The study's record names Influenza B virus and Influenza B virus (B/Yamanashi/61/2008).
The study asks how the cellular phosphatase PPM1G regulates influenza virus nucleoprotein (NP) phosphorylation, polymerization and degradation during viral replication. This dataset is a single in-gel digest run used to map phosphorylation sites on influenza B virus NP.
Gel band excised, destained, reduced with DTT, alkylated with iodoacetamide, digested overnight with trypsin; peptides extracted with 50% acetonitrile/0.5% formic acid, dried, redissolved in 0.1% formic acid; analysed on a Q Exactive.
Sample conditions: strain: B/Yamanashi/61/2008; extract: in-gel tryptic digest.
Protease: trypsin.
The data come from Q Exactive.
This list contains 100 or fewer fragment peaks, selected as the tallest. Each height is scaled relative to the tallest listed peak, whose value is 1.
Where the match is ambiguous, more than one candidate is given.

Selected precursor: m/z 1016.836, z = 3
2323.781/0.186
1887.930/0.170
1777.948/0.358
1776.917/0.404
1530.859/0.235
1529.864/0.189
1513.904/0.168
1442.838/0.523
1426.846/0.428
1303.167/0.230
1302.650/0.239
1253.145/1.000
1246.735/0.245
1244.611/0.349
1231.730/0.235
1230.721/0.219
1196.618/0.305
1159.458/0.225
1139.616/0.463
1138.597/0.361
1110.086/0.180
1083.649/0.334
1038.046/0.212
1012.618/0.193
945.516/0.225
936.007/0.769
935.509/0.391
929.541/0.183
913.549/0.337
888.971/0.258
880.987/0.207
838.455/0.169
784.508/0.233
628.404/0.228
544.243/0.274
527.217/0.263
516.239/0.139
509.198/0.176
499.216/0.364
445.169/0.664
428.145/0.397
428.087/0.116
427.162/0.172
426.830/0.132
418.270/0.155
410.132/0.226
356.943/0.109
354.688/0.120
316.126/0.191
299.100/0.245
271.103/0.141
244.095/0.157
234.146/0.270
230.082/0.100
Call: SGGNEVGGDGGSGQISC[Carbamidomethyl]SP[Oxidation]VFAVERPIALSK, probability 70%
Observed mass: 3047.486 Da
Annotation:
234.15: y2
244.10: NE internal
299.10: b4-NH3
316.13: b4
418.27: y4
427.16: b5-H2O
428.15: b5-NH3
445.17: b5
516.24: a6
527.22: b6-NH3
544.24: b6
628.40: y6
784.51: y7
888.97: y16++
913.55: y8
945.52: y17++
1012.62: y9
1038.05: y19++
1083.65: y10
1110.09: y21++
1138.60: y22++
1159.46: b14
1230.72: y11
1231.73: y11 M+1
1244.61: y25-NH3++
1253.15: y25++
1302.65: y26++
1442.84: y13
1529.86: y14
1530.86: y14 M+1
1776.92: y16